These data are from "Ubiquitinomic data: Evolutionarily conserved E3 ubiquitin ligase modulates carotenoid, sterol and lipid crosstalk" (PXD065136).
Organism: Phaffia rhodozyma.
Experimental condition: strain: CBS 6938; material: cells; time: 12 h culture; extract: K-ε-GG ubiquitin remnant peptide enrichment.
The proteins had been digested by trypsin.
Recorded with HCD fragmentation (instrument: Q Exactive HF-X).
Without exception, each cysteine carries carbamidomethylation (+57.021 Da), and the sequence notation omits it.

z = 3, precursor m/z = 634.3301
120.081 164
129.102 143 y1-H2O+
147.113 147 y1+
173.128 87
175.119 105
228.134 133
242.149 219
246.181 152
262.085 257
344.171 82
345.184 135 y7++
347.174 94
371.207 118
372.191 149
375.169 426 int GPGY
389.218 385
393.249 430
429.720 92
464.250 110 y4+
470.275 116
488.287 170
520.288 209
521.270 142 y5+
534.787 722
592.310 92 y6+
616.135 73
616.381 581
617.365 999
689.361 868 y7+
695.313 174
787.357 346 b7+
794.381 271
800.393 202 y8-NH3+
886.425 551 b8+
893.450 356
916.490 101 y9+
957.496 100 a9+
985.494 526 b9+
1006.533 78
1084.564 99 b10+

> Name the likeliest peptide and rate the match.
* TLGREDDVVVQPAGPGYK (99%)

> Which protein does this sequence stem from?
Uncharacterized conserved protein (A0A0F7SRI4), residues 398 to 415.

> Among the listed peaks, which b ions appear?
b7, b8, b9 and b10.